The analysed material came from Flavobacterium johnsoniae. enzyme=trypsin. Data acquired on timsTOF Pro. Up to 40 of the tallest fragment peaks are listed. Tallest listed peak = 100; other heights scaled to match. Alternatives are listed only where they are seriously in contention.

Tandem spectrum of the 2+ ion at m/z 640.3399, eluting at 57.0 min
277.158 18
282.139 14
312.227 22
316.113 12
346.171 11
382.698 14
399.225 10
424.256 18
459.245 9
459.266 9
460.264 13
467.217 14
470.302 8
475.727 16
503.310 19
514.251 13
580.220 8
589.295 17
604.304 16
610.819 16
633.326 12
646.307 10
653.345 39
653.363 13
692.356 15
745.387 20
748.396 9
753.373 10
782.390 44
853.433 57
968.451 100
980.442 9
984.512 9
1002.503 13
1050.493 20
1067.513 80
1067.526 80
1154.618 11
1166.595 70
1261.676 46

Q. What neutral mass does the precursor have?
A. The calculation (m/z − 1.00728) × 2 returns 1278.665 Da.

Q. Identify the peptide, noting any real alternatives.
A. IVVDAEGHNLGR
Estimated confidence: 99%

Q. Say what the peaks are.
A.
- 312.227: b(3)
- 316.113: int(DAE)
- 382.698: y(7)-18(2+)
- 459.266: y(4)
- 475.727: y(9)-18(2+)
- 653.345: y(6)
- 782.390: y(7)
- 853.433: y(8)
- 968.451: y(9)
- 1050.493: y(10)-17
- 1067.526: y(10)
- 1166.595: y(11)